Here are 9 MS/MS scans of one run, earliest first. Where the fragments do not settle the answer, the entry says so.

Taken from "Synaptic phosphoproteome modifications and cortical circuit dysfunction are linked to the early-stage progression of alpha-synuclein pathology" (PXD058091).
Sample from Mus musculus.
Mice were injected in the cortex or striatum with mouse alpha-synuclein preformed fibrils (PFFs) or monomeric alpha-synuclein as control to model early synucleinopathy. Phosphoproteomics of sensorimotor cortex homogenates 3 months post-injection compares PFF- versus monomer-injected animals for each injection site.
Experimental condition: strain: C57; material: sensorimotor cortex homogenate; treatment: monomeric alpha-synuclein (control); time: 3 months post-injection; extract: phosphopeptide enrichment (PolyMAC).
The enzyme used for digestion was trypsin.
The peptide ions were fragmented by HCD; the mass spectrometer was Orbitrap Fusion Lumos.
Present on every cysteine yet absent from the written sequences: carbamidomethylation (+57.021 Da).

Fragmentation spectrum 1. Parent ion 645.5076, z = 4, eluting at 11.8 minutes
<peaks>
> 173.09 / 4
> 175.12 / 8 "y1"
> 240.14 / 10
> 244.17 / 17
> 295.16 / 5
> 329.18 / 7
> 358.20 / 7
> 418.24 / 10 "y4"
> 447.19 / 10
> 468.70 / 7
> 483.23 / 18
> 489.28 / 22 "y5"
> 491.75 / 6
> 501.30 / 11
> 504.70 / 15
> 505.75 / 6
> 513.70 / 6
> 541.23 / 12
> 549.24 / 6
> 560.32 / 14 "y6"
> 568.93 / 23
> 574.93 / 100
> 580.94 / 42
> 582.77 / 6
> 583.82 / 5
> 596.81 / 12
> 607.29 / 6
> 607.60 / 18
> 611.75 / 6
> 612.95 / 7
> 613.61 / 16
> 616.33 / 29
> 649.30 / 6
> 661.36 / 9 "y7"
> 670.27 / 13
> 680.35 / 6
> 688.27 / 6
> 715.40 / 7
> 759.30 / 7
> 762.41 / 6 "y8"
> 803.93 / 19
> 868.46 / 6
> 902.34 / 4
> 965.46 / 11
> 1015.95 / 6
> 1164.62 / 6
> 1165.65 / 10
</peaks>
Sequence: HS(ph)DSGSDSKHDATAS(ph)SSTTAAATAR (very weak); else HS(ph)DSGSDSKHDATASSS(ph)TTAAATAR (very weak); else HS(ph)DSGSDSKHDATASS(ph)STTAAATAR (very weak); else HS(ph)DSGSDS(ph)KHDATASSSTTAAATAR (very weak)
Positional isomers that this scan does not fully resolve.

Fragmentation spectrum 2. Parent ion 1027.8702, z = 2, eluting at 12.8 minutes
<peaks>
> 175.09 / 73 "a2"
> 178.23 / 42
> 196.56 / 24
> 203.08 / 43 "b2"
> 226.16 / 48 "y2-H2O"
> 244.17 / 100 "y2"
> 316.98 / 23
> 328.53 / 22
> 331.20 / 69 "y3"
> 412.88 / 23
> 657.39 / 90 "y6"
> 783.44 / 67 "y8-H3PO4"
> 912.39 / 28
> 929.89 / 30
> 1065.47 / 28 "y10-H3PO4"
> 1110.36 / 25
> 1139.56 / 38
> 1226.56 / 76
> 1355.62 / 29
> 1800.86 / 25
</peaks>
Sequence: AMGDEESGDS(ph)DGS(ph)PKTSPK (moderate); else AMGDEES(ph)GDSDGS(ph)PKTSPK (very weak)
Positional isomers that this scan does not fully resolve.
Protein match: Disks large-associated protein 3 (Dlgap3, Q6PFD5)

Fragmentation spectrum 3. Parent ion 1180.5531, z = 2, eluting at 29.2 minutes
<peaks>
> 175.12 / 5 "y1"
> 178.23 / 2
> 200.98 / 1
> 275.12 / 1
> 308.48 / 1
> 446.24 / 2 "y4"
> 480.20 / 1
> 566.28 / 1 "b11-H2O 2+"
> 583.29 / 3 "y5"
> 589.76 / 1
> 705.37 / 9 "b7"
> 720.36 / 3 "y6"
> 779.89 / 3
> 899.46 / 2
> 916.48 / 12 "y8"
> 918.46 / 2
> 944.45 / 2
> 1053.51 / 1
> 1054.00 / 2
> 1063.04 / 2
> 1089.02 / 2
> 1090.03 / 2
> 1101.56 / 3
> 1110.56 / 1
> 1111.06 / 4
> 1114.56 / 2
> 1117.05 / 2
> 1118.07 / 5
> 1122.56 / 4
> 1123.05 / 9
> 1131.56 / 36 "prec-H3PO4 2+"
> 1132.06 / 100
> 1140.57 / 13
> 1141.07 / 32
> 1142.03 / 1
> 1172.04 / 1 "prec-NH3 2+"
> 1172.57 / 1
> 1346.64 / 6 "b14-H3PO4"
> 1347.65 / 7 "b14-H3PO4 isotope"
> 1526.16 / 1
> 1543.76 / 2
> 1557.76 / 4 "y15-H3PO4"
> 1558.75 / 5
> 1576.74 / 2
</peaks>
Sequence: LSYAGGRPPSYAGS(ph)PVHHAAER (weak); else LSYAGGRPPS(ph)YAGSPVHHAAER (very weak)
Positional isomers that this scan does not fully resolve.
Protein match: SRC kinase signaling inhibitor 1 (Srcin1, Q9QWI6)

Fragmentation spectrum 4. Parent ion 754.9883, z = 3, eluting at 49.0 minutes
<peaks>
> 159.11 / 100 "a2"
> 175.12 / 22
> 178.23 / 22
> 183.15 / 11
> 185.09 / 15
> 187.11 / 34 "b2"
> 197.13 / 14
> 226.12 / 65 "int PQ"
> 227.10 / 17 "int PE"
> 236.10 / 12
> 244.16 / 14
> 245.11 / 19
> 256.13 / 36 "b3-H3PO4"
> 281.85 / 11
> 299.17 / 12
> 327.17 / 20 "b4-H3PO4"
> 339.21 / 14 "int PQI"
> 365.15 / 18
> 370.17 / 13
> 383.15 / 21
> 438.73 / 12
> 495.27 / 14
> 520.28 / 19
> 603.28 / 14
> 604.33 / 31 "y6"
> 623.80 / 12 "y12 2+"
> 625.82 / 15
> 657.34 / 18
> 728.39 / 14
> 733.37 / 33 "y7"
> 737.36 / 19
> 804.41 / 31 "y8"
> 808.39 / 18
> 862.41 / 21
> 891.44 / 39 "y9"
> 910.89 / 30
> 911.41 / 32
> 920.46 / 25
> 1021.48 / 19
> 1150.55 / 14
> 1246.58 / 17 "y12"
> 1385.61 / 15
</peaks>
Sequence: SVS(ph)APQISS(ph)PEESAEGADTIK (weak); else SVSAPQIS(ph)S(ph)PEESAEGADTIK (very weak); else SVS(ph)APQIS(ph)SPEESAEGADTIK (very weak)
Positional isomers that this scan does not fully resolve.
Protein match: Protein FAM135B (Fam135b, Q9DAI6)

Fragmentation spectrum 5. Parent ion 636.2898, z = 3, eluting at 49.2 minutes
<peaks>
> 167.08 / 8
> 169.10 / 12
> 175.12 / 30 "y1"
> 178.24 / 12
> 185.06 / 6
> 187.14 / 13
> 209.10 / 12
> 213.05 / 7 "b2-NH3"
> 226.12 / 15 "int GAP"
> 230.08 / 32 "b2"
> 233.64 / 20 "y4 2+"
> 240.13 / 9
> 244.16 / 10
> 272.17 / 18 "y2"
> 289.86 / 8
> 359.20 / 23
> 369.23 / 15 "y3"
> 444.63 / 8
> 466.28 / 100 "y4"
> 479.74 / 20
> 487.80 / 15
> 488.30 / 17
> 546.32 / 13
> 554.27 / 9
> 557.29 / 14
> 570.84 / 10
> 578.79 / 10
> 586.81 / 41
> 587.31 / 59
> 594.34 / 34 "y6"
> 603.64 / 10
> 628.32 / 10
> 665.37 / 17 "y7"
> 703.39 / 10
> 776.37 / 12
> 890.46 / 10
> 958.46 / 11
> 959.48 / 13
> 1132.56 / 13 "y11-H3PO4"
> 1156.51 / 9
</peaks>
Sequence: DNFTKAPS(ph)WDAGAPPPR (strong); else DNFT(ph)KAPSWDAGAPPPR (very weak)
Positional isomers that this scan does not fully resolve.
Formula: C82H120N23O28P
Theoretical neutral mass: 1905.8411 Da
Intensity explained: 42%
Cleavages seen: 7 of 16
Protein match: G protein-regulated inducer of neurite outgrowth 1 (Gprin1, Q3UNH4)

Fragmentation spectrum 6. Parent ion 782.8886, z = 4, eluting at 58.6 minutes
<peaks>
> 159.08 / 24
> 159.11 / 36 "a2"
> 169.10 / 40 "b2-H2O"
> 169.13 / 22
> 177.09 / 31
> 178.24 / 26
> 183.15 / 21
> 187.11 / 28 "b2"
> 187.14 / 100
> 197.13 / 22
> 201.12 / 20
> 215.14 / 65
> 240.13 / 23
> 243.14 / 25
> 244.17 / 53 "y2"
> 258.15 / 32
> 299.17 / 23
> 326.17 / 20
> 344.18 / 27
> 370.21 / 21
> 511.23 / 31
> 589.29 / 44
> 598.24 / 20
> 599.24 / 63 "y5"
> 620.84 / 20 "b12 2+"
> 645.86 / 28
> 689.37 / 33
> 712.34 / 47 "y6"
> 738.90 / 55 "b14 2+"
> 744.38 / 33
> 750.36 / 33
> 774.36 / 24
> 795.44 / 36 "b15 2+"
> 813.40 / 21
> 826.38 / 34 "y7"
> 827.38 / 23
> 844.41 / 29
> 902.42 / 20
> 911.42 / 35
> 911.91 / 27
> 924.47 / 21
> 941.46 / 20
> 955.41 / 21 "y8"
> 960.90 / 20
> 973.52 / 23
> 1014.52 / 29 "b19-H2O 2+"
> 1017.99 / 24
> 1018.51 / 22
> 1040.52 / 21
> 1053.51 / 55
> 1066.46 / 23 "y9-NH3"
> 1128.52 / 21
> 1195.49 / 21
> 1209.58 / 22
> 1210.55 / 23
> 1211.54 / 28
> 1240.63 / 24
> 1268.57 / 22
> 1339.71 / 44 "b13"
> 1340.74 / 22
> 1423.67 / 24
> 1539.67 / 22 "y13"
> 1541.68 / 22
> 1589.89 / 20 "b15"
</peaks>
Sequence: VSIQSRPGSSQLVHIPEETQENISTS(ph)PK (moderate); else VSIQSRPGSSQLVHIPEETQENIS(ph)TSPK (very weak)
Positional isomers that this scan does not fully resolve.
Protein match: Phospholipid phosphatase-related protein type 4 (Plppr4, Q7TME0)

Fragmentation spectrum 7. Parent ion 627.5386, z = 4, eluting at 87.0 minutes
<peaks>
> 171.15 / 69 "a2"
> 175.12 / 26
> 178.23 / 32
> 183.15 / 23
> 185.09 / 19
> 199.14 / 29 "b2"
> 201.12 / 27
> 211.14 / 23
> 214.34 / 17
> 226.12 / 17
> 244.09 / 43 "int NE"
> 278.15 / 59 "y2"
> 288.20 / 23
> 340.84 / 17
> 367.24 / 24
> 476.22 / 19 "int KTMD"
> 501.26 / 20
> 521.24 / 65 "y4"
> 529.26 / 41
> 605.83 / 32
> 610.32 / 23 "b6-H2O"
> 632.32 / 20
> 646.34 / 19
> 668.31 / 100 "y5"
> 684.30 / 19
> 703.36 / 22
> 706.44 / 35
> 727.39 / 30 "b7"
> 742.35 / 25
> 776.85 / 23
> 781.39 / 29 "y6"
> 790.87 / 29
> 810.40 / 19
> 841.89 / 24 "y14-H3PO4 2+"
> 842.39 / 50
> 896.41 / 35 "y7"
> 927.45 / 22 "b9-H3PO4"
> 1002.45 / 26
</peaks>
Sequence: VVKEDGVMS(ph)PEKTMDIFNEMK (moderate); else VVKEDGVMSPEKT(ph)MDIFNEMK (very weak)
Positional isomers that this scan does not fully resolve.
Protein match: Reticulon-4 (Rtn4, Q99P72)

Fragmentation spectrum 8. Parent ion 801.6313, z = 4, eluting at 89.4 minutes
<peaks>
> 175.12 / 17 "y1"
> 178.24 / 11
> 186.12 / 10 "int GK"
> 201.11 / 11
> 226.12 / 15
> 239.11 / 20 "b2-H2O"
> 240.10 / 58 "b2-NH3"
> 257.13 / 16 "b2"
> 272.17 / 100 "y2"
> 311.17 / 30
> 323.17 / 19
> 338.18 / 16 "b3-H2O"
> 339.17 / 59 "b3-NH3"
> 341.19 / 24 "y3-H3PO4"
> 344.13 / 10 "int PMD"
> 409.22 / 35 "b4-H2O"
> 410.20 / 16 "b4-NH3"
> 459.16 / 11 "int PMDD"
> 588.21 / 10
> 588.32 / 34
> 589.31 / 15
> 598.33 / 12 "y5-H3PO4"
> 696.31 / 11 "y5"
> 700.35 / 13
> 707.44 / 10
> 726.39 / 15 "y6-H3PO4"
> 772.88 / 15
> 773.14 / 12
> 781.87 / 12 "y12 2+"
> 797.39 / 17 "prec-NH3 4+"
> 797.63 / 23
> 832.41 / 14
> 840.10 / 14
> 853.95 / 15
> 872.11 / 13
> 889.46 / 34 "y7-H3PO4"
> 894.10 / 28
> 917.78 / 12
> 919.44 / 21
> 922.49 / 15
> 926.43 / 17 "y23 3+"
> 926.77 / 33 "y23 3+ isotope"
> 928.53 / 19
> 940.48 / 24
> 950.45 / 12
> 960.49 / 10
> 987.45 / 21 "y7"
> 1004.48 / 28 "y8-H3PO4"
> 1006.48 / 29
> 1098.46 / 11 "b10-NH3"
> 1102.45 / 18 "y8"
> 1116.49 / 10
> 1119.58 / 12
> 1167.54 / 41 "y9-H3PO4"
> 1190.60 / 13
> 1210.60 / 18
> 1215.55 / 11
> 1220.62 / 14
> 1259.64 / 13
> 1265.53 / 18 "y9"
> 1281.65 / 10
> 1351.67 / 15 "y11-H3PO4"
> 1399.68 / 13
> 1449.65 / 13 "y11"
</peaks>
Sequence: QQVAPMDDETGKELVLALYDYQEKS(ph)PR (strong)
Formula: C136H216N35O50PS
Theoretical neutral mass: 3202.4894 Da
Intensity explained: 56%
Cleavages seen: 10 of 26
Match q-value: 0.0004
Protein match: Spectrin alpha chain, non-erythrocytic 1 (Sptan1, P16546)

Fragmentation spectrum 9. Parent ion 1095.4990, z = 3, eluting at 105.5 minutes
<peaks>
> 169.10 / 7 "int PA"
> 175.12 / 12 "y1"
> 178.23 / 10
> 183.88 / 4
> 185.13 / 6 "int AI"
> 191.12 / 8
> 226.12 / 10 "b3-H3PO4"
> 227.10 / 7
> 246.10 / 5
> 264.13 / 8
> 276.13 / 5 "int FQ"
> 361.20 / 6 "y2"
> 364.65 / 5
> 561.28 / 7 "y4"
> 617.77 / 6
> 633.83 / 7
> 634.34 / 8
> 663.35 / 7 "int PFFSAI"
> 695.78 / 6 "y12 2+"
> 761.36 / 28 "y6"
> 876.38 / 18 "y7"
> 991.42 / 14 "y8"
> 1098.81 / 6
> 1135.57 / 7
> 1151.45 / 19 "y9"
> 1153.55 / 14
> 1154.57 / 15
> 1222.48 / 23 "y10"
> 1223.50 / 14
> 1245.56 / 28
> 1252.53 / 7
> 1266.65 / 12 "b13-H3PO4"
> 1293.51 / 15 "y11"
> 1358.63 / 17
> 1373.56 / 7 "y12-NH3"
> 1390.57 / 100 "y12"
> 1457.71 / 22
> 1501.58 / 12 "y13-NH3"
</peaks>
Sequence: GVS(ph)PPPSPFFSAILAAFQPAACDDAEEAWR (weak); else GVSPPPS(ph)PFFSAILAAFQPAACDDAEEAWR (very weak); else GVSPPPSPFFS(ph)AILAAFQPAACDDAEEAWR (very weak)
Positional isomers that this scan does not fully resolve.
Protein match: Protein furry homolog (Fry, E9Q8I9)